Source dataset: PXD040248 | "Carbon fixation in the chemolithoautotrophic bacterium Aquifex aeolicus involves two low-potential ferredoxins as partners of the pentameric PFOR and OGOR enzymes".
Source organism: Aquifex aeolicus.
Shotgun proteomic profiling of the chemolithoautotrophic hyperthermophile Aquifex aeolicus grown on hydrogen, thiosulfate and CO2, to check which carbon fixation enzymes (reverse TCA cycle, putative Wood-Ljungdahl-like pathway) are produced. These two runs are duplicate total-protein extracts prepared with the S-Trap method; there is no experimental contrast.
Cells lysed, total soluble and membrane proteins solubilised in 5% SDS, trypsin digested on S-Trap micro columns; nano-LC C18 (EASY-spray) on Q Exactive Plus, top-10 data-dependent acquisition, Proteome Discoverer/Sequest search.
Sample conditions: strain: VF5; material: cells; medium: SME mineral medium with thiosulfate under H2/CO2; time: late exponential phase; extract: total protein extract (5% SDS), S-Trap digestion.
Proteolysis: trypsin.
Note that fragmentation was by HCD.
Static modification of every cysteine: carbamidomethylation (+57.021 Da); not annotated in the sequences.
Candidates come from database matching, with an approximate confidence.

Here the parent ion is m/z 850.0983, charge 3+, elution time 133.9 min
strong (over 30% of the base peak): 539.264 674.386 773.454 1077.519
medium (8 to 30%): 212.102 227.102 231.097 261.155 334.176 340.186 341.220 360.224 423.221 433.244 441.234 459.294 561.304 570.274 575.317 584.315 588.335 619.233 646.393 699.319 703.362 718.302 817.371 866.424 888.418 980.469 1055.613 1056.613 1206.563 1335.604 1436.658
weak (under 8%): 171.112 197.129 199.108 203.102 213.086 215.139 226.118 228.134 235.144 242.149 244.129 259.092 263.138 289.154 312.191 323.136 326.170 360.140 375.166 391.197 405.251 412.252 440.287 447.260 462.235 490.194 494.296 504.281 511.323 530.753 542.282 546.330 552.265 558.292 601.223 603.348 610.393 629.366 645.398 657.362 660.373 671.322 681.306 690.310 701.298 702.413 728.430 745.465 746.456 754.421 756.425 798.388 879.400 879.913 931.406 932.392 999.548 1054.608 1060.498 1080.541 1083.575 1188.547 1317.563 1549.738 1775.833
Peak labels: y2 261.155, y3 360.224, y4 459.294, y5 588.335, y6 703.362, y7 866.424, y8 980.469, y9 1077.519, y9²⁺ 539.264, y10 1206.563, y11 1335.604, y12 1436.658, y13 1549.738, y15 1775.833, y15²⁺ 888.418, b2 171.112, b3 334.176, b4 433.244, b5 561.304, b6 674.386, b7 773.454, b9 999.548, y2-NH3 244.129, y9-NH3 1060.498, y9-NH3²⁺ 530.753, y10-H2O 1188.547, y15-NH3²⁺ 879.913, b6-NH3 657.362, b7-NH3 756.425, a4 405.251, a6 646.393, a7 745.465, int. VP 197.129, int. PE-CO 199.108, int. TE-CO 203.102, int. PN 212.102, int. TE-H2O 213.086, int. IT 215.139, int. PE 227.102, int. VQ 228.134, int. TE 231.097, int. YV-CO 235.144, int. QL 242.149, int. EE 259.092, int. YV 263.138, int. VPE 326.170, int. PEI 340.186, int. VQL 341.220, int. TEE 360.140, int. PNY 375.166, int. YVQ 391.197, int. VQLV 440.287, int. PEIT 441.234, int. AYVQ 462.235, int. PNYD 490.194, int. YVQL 504.281, int. PEITE 570.274, int. PNYDE 619.233, int. PEITEE 699.319, int. PNYDEV 718.302
First choice: VAYVQLVPEITEEPNYDEVVNK
Est. probability: 99%
Mods: none; Theoretical neutral mass: 2547.2744 Da; Error: -0.5 ppm; Intensity explained: 77%; Bonds covered: 18 of 21; Protein match: Thiol peroxidase (tpx, O66780); Residues: 143-164; Organism: Aquifex aeolicus; Measured neutral mass: 2547.273 Da; Stretches of unproven order: V1-A2, P8-E9, N21-K22